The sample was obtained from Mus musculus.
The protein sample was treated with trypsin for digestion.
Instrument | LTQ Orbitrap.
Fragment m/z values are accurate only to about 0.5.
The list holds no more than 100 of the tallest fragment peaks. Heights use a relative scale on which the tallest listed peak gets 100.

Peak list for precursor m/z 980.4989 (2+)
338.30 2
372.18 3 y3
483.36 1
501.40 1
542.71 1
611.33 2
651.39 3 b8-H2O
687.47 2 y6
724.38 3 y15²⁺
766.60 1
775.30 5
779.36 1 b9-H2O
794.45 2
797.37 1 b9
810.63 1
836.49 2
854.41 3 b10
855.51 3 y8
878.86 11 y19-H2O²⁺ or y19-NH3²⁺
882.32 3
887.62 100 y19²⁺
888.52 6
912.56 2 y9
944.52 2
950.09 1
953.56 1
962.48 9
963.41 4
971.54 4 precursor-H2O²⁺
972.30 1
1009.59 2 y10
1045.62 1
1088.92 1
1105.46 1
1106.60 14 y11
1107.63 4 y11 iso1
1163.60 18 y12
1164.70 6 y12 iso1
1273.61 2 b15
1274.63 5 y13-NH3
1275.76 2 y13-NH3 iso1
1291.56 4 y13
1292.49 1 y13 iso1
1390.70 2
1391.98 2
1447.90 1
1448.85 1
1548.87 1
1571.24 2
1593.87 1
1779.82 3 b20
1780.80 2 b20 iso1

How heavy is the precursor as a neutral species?
Subtract 1.00728 from the m/z and multiply the result by 2: 1958.983 Da.

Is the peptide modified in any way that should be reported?
Yes; a heavy SILAC label on K20 and a heavy SILAC label on R21.

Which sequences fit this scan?
GEPGATGVQGPPGPAGEEGK(+6)R(+6)
Chance of being right: 99%

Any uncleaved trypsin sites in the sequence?
No missed sites.